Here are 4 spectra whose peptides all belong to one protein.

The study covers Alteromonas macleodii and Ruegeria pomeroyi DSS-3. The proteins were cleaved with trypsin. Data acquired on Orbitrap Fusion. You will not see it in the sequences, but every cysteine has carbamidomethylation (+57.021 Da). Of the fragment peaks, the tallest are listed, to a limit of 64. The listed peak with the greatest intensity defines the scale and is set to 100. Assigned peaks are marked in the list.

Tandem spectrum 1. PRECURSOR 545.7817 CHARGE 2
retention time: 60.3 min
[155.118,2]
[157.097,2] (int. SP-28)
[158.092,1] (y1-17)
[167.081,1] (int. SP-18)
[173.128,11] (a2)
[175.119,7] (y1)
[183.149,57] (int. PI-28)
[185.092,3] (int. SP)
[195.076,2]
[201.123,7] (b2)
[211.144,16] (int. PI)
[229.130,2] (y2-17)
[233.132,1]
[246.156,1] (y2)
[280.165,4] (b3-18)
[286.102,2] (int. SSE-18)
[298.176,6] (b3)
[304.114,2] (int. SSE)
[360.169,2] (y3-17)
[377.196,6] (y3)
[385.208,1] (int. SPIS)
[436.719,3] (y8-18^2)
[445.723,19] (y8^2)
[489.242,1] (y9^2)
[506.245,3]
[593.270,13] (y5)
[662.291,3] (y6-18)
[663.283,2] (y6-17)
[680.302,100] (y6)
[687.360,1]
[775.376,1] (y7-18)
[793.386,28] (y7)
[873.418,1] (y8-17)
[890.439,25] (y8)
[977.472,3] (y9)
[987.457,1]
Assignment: LSPISSEMAR
Estimated probability: 99%
Competing matches: none

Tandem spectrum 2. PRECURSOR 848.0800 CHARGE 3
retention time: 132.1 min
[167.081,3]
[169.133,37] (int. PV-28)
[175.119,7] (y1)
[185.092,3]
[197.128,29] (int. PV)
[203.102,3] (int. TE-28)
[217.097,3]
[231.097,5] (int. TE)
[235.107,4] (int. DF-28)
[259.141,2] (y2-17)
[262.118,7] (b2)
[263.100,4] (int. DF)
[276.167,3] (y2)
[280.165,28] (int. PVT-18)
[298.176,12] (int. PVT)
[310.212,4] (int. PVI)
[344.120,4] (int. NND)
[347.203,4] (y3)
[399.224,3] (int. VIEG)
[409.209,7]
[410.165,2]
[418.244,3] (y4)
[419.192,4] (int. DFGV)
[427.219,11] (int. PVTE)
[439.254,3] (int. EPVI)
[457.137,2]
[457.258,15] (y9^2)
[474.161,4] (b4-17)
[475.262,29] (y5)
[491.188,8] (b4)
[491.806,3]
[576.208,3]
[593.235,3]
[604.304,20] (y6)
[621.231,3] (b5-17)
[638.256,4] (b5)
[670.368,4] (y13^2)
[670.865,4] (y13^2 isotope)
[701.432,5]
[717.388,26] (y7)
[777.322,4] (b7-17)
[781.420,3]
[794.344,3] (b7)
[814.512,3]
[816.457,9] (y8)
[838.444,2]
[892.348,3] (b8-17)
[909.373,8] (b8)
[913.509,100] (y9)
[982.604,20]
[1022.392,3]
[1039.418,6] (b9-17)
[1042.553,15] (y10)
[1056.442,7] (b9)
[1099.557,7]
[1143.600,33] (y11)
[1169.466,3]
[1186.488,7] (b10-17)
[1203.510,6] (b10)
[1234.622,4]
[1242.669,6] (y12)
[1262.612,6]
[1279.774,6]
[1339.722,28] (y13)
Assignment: FNNDFGVDFFPVTEPVIEGAATR
Estimated probability: 98%
Competing matches: none

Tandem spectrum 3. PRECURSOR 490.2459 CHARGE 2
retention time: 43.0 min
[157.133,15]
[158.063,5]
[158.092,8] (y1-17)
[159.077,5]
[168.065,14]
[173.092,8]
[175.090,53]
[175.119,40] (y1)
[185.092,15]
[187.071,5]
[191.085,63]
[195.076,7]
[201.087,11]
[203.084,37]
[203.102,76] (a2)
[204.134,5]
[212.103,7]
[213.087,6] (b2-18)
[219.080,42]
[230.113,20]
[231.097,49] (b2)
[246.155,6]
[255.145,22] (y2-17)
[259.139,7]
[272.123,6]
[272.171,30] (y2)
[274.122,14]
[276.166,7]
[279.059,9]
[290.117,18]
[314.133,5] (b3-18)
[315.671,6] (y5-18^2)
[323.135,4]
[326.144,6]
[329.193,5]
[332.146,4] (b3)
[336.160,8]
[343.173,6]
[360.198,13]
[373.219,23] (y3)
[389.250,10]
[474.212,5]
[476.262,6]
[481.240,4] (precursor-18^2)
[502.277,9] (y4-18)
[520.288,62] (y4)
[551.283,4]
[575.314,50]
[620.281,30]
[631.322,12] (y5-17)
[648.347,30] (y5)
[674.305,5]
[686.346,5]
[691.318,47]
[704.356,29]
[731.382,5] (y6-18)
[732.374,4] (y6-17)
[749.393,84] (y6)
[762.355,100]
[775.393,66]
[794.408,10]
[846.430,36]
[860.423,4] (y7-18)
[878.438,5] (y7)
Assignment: TETQFTPR
Estimated probability: 99%
Competing matches: none
Another precursor seems to contribute: SMAAEMGQR/2 at m/z 490.72, with b2 219.080, b3 290.117, y3 360.198, y5 620.281, y6 691.318, y7 762.355

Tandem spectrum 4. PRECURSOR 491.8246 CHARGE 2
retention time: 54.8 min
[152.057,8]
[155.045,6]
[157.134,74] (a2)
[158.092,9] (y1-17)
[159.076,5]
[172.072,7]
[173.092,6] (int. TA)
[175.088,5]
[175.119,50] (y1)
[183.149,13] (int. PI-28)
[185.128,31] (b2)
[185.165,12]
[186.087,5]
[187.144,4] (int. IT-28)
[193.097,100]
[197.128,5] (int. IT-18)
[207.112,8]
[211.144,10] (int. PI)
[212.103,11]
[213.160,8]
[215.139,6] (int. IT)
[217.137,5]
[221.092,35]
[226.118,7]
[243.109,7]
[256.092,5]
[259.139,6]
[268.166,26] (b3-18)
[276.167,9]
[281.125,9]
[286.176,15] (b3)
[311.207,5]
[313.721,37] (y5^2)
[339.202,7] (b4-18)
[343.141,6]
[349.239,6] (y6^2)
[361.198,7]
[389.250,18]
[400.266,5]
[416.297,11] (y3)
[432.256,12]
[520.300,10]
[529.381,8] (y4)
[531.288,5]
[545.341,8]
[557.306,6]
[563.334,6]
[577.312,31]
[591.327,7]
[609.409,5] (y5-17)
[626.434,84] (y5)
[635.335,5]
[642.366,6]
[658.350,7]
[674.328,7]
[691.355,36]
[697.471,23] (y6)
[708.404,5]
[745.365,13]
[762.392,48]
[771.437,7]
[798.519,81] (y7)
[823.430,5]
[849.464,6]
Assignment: AITAPILKR
Estimated probability: 99%
Competing matches: none
Another precursor seems to contribute: ASDYISAVR/2 at m/z 491.25, with b2 159.076, y4 432.256, y5 545.341, y6 708.404, y7 823.430

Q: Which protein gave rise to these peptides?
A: Tryptophan--tRNA ligase (trpS, Q5LWF0, Ruegeria pomeroyi).

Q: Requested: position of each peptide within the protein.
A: TETQFTPR (2-9), FNNDFGVDFFPVTEPVIEGAATR (169-191), LSPISSEMAR (291-300), AITAPILKR (321-329).

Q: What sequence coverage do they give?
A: The protein has 338 residues and they cover 50 of them (15%).